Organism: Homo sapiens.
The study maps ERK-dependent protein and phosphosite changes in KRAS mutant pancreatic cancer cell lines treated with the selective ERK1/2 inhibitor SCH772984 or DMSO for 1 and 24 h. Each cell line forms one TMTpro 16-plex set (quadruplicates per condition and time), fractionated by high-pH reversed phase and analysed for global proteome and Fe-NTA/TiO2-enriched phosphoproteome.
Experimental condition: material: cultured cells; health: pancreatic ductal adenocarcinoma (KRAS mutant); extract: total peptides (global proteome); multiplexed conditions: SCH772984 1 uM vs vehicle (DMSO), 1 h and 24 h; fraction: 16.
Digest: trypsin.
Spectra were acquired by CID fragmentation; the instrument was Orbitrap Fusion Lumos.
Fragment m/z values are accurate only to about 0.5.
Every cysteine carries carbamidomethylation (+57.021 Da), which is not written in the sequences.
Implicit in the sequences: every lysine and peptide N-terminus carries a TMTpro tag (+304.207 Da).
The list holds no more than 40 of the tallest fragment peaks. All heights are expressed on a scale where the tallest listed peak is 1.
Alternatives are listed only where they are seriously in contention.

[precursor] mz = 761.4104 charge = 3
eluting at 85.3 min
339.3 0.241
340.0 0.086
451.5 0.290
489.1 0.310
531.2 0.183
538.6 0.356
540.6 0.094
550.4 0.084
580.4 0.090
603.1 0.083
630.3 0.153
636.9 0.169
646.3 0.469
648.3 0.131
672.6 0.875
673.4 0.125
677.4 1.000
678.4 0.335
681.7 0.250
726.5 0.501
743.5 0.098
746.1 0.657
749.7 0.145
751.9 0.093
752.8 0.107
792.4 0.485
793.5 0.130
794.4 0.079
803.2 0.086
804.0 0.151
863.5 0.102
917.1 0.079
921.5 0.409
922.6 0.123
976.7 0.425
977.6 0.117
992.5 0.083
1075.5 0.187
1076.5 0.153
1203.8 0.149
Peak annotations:
451.5  y1 +K
580.4  y2 +E
677.4  y3 +P
339.3  y3++
792.4  y4 +D
921.5  y5 +E
992.5  y6 +A
540.6  y7++ +S
863.5  b5
976.7  b6 +I
489.1  b6++
1075.5  b7 +V
538.6  b7++
1203.8  b8 +Q
646.3  b9++ +S
681.7  b10++ +A
746.1  b11++ +E
803.2  b12++ +D
531.2  y7-H2O++
636.9  b9-H2O++
672.6  b10-H2O++
678.4  y3 13C
793.5  y4 13C
922.6  y5 13C
977.6  b6 13C
1076.5  b7 13C
Suggested sequence: EMGQLIVQSAEDPEK 99%
Elemental formula: C86[13C]14H166N20[15N]4O33S
Theoretical neutral mass: 2281.2121 Da
Mass error: -1.2 ppm
Intensity explained: 80%
Backbone bonds with an ion: 10 of 14
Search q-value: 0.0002
Stretches of unproven order: E1-L5